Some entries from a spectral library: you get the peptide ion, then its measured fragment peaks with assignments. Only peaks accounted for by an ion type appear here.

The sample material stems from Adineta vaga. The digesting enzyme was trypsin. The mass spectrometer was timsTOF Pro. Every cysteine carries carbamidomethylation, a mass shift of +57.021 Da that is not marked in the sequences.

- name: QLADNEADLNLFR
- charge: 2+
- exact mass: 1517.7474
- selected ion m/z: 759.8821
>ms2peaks
1277.619[205] y11,
1206.574[119] y10,
1091.546[191] y9,
977.508[281] y8,
848.463[552] y7,
840.341[132] b8-NH3,
839.351[81] b8-H2O,
777.425[447] y6,
751.375[999] prec-NH3^2,
750.873[766] prec-H2O^2,
742.344[151] b7,
671.295[182] b6,
662.398[177] y5,
654.276[232] b6-NH3,
594.782[89] y10-H2O^2,
549.320[136] y4,
542.254[79] b5,
532.287[98] y4-NH3,
525.234[216] b5-NH3,
428.216[82] b4,
242.149[119] b2
Match probability: 0.99

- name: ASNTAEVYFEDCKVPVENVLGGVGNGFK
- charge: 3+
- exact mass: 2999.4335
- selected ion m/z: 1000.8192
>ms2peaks
1386.728[209] y14,
1314.137[174] y24^2,
1278.619[168] y23^2,
1214.101[336] y22^2,
1190.618[112] y12,
1164.568[454] y21^2,
1134.037[197] b20^2 iso1,
1133.543[88] b20^2,
1083.538[372] y20^2 iso1,
1083.040[169] y20^2,
1076.996[252] b19^2,
1061.576[198] y11,
1027.968[158] b18^2 iso1,
1027.469[106] b18^2,
1009.506[158] y19^2,
995.147[526] prec-NH3^3,
947.536[107] y10,
944.981[105] y18^2,
848.461[999] y9,
836.381[205] b8,
819.353[57] b8-NH3,
807.857[250] b14^2,
743.406[67] y15^2,
735.376[695] y8,
694.375[699] y14^2 iso1,
693.872[424] y14^2,
685.357[72] y14-NH3^2,
678.356[164] y7,
673.316[657] b7,
656.292[347] b7-NH3,
655.309[170] b7-H2O,
574.248[383] b6,
556.232[167] b6-H2O,
522.266[108] y5,
445.206[205] b5,
427.194[231] b5-H2O,
374.167[167] b4
Match probability: 0.99

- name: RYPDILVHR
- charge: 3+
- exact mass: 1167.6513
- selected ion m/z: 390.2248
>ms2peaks
758.423[87] b6,
752.440[24] y6,
740.411[13] b6-H2O,
730.429[42] a6,
645.334[271] b5,
637.413[35] y5,
617.344[32] a5,
532.251[999] b4,
524.328[338] y4,
515.225[96] b4-NH3,
507.301[48] y4-NH3,
417.226[16] b3,
411.248[390] y3,
320.173[123] b2,
312.176[157] y2,
292.175[57] a2,
237.134[28] int VH
Match probability: 0.99

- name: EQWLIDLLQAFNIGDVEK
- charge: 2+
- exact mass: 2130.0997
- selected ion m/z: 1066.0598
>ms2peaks
1461.761[178] y13,
1346.731[229] y12,
1233.652[548] y11,
1210.654[106] b10,
1192.622[91] b10-H2O,
1121.608[108] b9-H2O,
1120.566[999] y10,
1103.547[163] y10-NH3,
1057.559[198] prec-NH3^2,
1011.545[170] b8,
994.533[414] b8-NH3,
992.502[795] y9,
937.501[147] y16^2,
921.471[801] y8,
898.464[586] b7,
881.463[162] b7-H2O iso1,
880.464[158] b7-H2O,
785.385[711] b6,
774.395[285] y7,
767.377[197] b6-H2O,
670.358[567] b5,
660.354[437] y6,
652.345[148] b5-H2O,
642.339[99] y6-H2O,
557.272[936] b4,
547.273[666] y5,
539.260[411] b4-H2O,
529.275[138] a4,
490.255[221] y4,
444.190[606] b3,
426.181[299] b3-H2O
Match probability: 0.99

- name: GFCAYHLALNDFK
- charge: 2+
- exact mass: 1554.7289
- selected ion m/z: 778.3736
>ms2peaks
1351.642[207] y11,
1262.563[147] b11,
1120.582[205] y9,
957.515[671] y8,
820.451[999] y7,
769.868[165] prec-NH3^2,
736.287[330] b6,
707.371[524] y6,
676.332[155] y11^2,
636.336[234] y5,
560.786[185] y9^2,
523.254[216] y4,
506.222[241] y4-NH3,
479.260[188] y8^2,
365.130[458] b3,
294.181[405] y2
Match probability: 0.99